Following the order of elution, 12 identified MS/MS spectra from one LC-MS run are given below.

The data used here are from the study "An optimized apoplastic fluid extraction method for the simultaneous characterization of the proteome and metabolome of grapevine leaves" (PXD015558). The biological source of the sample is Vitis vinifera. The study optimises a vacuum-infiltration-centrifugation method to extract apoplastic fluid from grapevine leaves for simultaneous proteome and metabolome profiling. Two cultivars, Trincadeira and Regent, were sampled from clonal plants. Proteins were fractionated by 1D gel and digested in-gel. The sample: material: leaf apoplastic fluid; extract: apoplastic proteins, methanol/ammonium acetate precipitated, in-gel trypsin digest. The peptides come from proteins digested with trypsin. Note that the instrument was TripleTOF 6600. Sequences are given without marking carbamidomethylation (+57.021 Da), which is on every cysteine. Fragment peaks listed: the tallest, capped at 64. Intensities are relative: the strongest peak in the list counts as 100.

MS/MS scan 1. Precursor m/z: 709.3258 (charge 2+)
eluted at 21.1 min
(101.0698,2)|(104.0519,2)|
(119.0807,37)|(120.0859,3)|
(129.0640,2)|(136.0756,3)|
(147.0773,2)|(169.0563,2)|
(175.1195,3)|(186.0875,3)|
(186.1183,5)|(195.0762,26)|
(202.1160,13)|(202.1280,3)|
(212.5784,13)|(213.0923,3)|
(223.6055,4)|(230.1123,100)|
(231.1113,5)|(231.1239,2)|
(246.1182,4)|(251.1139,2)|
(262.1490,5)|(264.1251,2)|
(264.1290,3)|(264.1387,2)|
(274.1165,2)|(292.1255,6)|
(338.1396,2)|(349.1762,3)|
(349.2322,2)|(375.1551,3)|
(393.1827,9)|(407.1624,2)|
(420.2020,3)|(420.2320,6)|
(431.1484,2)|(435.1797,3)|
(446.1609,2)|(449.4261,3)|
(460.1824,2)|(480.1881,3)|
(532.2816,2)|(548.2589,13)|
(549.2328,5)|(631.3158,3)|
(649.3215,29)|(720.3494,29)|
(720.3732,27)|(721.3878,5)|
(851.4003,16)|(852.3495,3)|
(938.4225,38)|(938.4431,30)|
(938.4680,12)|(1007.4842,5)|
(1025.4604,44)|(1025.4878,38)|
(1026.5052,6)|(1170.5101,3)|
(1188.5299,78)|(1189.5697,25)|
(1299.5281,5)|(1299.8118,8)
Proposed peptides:
1. TQYSSMATQASSR	high
Intensity explained: 60%
Bond coverage: 11 of 12
Measured neutral mass: 1416.637 Da
Assignments: {"175.1195": "y1", "262.1490": "y2", "349.1762": "y3", "420.2320": "y4", "548.2589": "y5", "649.3215": "y6", "720.3732": "y7", "851.4003": "y8", "938.4431": "y9", "1025.4604": "y10", "1188.5299": "y11", "230.1123": "b2", "393.1827": "b3", "631.3158": "y6-18", "1007.4842": "y10-18", "1170.5101": "y11-18", "1299.5281": "y12-17", "213.0923": "b2-17", "375.1551": "b3-18", "549.2328": "b5-18", "852.3495": "b8-18", "202.1160": "a2", "264.1290": "internal QY-28", "292.1255": "internal QY", "101.0698": "Q immonium", "104.0519": "M immonium", "136.0756": "Y immonium", "231.1113": "b2 isotope", "721.3878": "y7 isotope"}

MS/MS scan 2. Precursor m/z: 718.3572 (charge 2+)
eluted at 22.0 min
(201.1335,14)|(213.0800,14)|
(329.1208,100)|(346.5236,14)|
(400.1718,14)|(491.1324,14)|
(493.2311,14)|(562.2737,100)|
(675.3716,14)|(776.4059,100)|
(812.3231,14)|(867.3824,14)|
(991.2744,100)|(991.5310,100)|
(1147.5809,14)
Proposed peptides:
1. SSNGVTNTLATDGAK	fairly high
Intensity explained: 36%
Bond coverage: 4 of 14
Measured neutral mass: 1434.700 Da
Assignments: {"562.2737": "y6", "675.3716": "y7", "776.4059": "y8", "1147.5809": "y12"}

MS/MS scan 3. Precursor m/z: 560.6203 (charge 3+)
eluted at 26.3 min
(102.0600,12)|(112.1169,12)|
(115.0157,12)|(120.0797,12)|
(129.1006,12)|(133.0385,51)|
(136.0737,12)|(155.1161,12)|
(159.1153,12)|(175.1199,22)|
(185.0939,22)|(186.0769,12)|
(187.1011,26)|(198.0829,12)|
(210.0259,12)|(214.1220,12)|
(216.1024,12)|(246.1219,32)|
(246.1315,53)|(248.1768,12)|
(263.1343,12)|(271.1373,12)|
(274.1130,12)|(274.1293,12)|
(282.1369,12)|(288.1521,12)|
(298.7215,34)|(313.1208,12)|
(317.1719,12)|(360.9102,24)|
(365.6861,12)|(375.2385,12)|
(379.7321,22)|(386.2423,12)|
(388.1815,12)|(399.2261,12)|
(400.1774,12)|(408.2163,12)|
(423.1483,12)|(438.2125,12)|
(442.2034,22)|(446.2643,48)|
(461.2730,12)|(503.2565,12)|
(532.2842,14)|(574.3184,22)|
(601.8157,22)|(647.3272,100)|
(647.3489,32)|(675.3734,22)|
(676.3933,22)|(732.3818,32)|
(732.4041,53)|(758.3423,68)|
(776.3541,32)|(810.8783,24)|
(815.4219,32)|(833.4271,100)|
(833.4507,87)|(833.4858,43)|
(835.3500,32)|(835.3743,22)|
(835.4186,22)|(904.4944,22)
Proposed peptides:
1. CLSVTNTATGTQATVR	high
Intensity explained: 40%
Bond coverage: 10 of 15
Measured neutral mass: 1678.839 Da
Assignments: {"175.1199": "y1", "375.2385": "y3", "446.2643": "y4", "574.3184": "y5", "675.3734": "y6", "732.4041": "y7", "833.4507": "y8", "904.4944": "y9", "503.2565": "y10^2", "274.1293": "b2", "776.3541": "b7", "815.4219": "y8-18", "408.2163": "y8-18^2", "601.8157": "y12-18^2", "442.2034": "b4-18", "758.3423": "b7-18", "133.0385": "a1", "246.1315": "a2", "288.1521": "internal SVT", "388.1815": "internal TNTA"}

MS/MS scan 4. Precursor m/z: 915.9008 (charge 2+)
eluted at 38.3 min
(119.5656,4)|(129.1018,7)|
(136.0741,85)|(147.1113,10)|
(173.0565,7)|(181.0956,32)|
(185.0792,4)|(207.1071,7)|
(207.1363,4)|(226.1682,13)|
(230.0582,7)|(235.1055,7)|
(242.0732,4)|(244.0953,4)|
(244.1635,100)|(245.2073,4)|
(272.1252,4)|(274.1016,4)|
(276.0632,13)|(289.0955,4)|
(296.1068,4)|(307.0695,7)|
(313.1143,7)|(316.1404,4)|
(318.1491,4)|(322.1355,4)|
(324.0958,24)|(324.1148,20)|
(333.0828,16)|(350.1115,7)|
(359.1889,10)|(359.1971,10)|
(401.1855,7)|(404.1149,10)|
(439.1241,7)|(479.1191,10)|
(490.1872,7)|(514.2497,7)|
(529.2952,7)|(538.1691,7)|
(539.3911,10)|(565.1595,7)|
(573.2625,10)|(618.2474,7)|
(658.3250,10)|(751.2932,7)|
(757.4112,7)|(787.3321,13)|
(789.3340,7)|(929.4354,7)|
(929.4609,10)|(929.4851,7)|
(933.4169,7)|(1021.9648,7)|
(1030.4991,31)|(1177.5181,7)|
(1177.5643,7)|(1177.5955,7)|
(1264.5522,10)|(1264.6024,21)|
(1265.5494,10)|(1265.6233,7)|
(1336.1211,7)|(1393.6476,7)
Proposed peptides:
1. YCDGASFTGDVEAVDPK	high
Intensity explained: 57%
Bond coverage: 12 of 16
Measured neutral mass: 1829.787 Da
Assignments: {"147.1113": "y1", "244.1635": "y2", "359.1889": "y3", "529.2952": "y5", "658.3250": "y6", "757.4112": "y7", "929.4609": "y9", "1030.4991": "y10", "1177.5643": "y11", "1264.6024": "y12", "324.0958": "b2", "439.1241": "b3", "129.1018": "y1-18", "296.1068": "a2", "173.0565": "internal DG", "207.1071": "internal SF-28", "235.1055": "internal SF", "244.0953": "internal DGA", "272.1252": "internal GDV", "274.1016": "internal TGD", "276.0632": "internal CD", "333.0828": "internal CDG", "404.1149": "internal CDGA", "136.0741": "Y immonium", "1265.6233": "y12 isotope"}

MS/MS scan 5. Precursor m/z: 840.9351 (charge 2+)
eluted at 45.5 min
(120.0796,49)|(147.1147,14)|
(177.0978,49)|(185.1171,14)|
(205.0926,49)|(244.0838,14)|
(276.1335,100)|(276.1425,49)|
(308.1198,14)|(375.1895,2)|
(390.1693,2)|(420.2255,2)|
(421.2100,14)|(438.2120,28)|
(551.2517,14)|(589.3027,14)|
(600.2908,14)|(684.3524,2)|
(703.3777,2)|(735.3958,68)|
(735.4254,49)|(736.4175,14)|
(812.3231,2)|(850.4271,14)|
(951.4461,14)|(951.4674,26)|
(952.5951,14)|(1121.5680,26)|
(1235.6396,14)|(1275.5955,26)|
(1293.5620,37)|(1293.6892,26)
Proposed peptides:
1. GFAIGNGLTDPSIQYK	high
Intensity explained: 62%
Bond coverage: 8 of 15
Measured neutral mass: 1679.856 Da
Assignments: {"147.1147": "y1", "735.3958": "y6", "850.4271": "y7", "951.4674": "y8", "1121.5680": "y10", "1235.6396": "y11", "703.3777": "y13^2", "205.0926": "b2", "276.1335": "b3", "420.2255": "y3-18", "421.2100": "y3-17", "1275.5955": "y12-17", "600.2908": "b7-17", "177.0978": "a2", "589.3027": "internal PSIQY", "120.0796": "F immonium"}

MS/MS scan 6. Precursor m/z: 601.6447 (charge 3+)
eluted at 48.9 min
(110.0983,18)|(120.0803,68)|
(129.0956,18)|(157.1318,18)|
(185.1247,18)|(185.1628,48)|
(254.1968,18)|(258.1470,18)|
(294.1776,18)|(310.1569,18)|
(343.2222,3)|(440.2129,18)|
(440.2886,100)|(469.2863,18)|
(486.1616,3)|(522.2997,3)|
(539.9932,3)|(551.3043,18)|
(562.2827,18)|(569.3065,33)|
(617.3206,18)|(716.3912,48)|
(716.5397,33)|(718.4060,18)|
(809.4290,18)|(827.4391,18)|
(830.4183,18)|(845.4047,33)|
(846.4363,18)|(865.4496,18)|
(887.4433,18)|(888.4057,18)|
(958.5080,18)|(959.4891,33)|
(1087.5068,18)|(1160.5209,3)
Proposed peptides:
1. LVFHFADGAEFEPPVK	fairly high
Intensity explained: 56%
Bond coverage: 8 of 15
Measured neutral mass: 1801.912 Da
Assignments: {"343.2222": "y3", "440.2886": "y4", "569.3065": "y5", "716.3912": "y6", "845.4047": "y15^2", "830.4183": "b7", "887.4433": "b8", "958.5080": "b9", "1087.5068": "b10", "551.3043": "y5-18", "827.4391": "y7-18", "185.1628": "a2", "294.1776": "internal PPV", "120.0803": "F immonium"}

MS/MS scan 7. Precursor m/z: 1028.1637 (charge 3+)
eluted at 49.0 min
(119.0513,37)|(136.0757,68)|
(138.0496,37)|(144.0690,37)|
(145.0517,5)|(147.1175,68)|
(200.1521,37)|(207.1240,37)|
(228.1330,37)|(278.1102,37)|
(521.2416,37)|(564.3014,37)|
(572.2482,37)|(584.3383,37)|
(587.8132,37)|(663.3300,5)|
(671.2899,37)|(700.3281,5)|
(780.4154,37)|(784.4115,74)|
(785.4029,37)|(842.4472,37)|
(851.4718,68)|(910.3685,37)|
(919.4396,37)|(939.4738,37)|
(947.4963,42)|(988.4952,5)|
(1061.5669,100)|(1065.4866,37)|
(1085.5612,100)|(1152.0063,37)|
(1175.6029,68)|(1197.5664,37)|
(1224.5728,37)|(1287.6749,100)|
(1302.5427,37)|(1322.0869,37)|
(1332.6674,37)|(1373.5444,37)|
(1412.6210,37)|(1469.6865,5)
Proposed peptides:
1. GDNREVLYNIISGTSMSCPHASGAAAYIK	fairly high
Intensity explained: 55%
Bond coverage: 12 of 28
Measured neutral mass: 3081.469 Da
Assignments: {"147.1175": "y1", "780.4154": "y8", "851.4718": "y9", "988.4952": "y10", "1085.5612": "y11", "1332.6674": "y13", "572.2482": "b5", "671.2899": "b6", "784.4115": "b7", "587.8132": "b10^2", "1287.6749": "b11", "919.4396": "b17^2", "1152.0063": "b21^2", "1197.5664": "y23-18^2", "278.1102": "b5-17^2", "1322.0869": "b26-17^2", "228.1330": "internal NI", "521.2416": "internal PHASGA", "136.0757": "Y immonium", "785.4029": "b7 isotope"}

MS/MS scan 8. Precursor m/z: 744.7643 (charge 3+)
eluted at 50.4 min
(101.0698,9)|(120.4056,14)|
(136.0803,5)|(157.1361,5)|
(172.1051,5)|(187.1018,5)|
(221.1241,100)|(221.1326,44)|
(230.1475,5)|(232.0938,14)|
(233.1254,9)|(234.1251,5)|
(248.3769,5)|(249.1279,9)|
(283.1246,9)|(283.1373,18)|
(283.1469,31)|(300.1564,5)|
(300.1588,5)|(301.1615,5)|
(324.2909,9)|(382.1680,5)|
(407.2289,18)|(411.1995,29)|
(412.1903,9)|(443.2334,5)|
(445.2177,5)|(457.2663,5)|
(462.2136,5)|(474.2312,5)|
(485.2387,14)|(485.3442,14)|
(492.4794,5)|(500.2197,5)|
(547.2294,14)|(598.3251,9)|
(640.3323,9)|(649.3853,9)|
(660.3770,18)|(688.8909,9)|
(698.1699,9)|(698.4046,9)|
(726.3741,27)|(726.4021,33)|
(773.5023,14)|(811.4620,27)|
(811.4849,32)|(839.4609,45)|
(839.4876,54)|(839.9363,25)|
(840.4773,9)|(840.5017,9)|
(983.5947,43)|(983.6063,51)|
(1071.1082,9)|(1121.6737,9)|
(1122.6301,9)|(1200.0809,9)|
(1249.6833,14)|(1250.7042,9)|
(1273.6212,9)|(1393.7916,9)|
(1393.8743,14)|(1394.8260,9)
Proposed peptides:
1. DRVNIQLPGQQPLLITEVAK	fairly high
Intensity explained: 33%
Bond coverage: 7 of 19
Measured neutral mass: 2231.271 Da
Assignments: {"660.3770": "y6", "773.5023": "y7", "983.6063": "y9", "1393.7916": "y13", "485.2387": "b4", "598.3251": "b5", "726.4021": "b6", "839.4609": "b7", "1249.6833": "b11", "688.8909": "y13-17^2", "234.1251": "b4-18^2", "811.4620": "a7", "283.1373": "internal PGQ", "300.1564": "internal EVA", "411.1995": "internal PGQQ", "457.2663": "internal LITE", "101.0698": "Q immonium", "840.4773": "b7 isotope", "1250.7042": "b11 isotope"}

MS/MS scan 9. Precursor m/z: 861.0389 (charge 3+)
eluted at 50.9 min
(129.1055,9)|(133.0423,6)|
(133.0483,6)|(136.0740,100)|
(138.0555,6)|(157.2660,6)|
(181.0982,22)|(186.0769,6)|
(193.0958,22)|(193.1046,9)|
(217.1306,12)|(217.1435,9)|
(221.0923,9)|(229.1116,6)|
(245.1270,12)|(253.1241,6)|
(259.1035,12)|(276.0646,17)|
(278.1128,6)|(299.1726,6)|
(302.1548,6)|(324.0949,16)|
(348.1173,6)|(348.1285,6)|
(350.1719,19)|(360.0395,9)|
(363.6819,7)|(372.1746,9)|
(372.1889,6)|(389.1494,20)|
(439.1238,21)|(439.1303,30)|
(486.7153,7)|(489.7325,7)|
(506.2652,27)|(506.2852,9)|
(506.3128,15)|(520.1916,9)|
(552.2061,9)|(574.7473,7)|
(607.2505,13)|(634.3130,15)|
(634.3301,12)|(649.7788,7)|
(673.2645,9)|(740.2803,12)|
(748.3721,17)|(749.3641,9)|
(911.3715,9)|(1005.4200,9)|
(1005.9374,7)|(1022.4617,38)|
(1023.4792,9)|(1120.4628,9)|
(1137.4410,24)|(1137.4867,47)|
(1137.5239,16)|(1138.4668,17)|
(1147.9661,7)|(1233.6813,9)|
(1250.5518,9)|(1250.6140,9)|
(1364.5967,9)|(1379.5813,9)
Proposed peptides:
1. YCDLMGIGYGSNLDCNNQRPFS	high
Intensity explained: 59%
Bond coverage: 13 of 21
Measured neutral mass: 2580.095 Da
Assignments: {"253.1241": "y2", "350.1719": "y3", "506.2652": "y4", "634.3301": "y5", "748.3721": "y6", "1022.4617": "y8", "1137.4867": "y9", "1250.5518": "y10", "1364.5967": "y11", "324.0949": "b2", "439.1303": "b3", "552.2061": "b4", "740.2803": "b6", "245.1270": "y4-17^2", "1005.4200": "y8-17", "1120.4628": "y9-17", "193.0958": "internal GY-28", "221.0923": "internal GY", "259.1035": "internal GSN", "276.0646": "internal CD", "278.1128": "internal GYG", "302.1548": "internal LMG", "372.1889": "internal GSNL", "389.1494": "internal CDL", "520.1916": "internal CDLM", "133.0423": "C(cam) immonium", "136.0740": "Y immonium", "749.3641": "y6 isotope", "1023.4792": "y8 isotope"}

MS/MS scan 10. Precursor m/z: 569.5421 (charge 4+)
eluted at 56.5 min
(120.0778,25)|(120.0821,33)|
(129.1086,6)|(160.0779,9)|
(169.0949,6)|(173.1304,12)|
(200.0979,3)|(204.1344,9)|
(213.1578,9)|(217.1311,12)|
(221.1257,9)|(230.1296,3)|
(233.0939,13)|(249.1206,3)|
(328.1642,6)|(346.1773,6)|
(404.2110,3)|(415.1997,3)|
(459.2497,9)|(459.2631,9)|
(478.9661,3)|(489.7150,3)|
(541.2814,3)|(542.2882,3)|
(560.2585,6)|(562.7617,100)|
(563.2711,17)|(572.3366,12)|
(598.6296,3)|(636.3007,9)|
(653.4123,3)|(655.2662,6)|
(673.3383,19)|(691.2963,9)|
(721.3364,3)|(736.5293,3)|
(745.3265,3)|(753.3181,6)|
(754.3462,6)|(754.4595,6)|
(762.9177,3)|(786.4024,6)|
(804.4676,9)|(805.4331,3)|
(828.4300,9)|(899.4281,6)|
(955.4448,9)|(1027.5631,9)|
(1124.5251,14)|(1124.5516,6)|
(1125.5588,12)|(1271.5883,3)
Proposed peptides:
1. MTPFTLIVTFPAGATEGHAEGK	fairly high
Intensity explained: 60%
Bond coverage: 8 of 21
Measured neutral mass: 2274.139 Da
Assignments: {"204.1344": "y2", "404.2110": "y4", "541.2814": "y5", "200.0979": "y6^3", "899.4281": "y9", "1124.5251": "y12", "562.7617": "y12^2", "1271.5883": "y13", "636.3007": "y13^2", "233.0939": "b2", "560.2585": "b5-18", "673.3383": "b6-18", "786.4024": "b7-18", "169.0949": "internal PA", "213.1578": "internal IV", "221.1257": "internal FT-28", "249.1206": "internal FT", "328.1642": "internal TPF-18", "346.1773": "internal TPF", "459.2631": "internal PFTL", "572.3366": "internal PFTLI", "120.0821": "F immonium", "563.2711": "y12^2 isotope"}

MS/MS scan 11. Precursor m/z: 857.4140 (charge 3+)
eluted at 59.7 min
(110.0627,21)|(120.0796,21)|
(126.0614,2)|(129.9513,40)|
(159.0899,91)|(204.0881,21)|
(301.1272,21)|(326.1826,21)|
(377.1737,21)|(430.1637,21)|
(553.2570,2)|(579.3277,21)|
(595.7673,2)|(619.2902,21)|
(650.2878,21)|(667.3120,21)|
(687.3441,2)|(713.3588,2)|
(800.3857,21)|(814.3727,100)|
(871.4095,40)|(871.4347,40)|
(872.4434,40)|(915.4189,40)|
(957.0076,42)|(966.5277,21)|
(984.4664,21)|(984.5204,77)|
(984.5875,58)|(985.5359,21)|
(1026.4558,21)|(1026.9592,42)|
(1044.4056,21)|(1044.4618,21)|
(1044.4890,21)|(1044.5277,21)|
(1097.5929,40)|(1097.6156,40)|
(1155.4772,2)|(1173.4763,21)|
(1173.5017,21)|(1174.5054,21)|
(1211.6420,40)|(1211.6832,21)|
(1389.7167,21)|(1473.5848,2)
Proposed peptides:
1. IALSHGYEIINWEETFNDFGSK	high
Intensity explained: 56%
Bond coverage: 11 of 21
Measured neutral mass: 2569.220 Da
Assignments: {"553.2570": "y5", "667.3120": "y6", "814.3727": "y7", "915.4189": "y8", "1044.4618": "y9", "1173.5017": "y10", "1473.5848": "y12", "579.3277": "b6", "871.4347": "b8", "984.5204": "b9", "1097.5929": "b10", "1211.6420": "b11", "650.2878": "y6-17", "1026.4558": "y9-18", "1155.4772": "y10-18", "966.5277": "b9-18", "301.1272": "internal NW", "120.0796": "F immonium", "159.0899": "W immonium", "872.4434": "b8 isotope", "985.5359": "b9 isotope", "1174.5054": "y10 isotope"}

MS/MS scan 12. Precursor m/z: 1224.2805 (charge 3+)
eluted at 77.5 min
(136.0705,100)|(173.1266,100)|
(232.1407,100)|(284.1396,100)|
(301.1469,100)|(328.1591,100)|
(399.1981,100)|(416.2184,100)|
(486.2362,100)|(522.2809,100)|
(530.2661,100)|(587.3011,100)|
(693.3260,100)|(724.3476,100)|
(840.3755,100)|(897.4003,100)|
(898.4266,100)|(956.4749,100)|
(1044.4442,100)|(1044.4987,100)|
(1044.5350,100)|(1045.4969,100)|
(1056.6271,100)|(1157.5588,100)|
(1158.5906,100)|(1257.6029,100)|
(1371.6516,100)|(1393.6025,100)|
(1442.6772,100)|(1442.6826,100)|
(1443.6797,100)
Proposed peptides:
1. NDDKITSILWVGYPGEAGGAAIADVIFGFYNPSGR	fairly high
Intensity explained: 48%
Bond coverage: 10 of 34
Measured neutral mass: 3669.820 Da
Assignments: {"232.1407": "y2", "416.2184": "y4", "530.2661": "y5", "693.3260": "y6", "840.3755": "y7", "897.4003": "y8", "1044.4987": "y9", "1157.5588": "y10", "1371.6516": "y12", "1442.6826": "y13", "1257.6029": "b25^2", "301.1469": "y3-18", "399.1981": "y4-17", "1045.4969": "y9 isotope", "1443.6797": "y13 isotope"}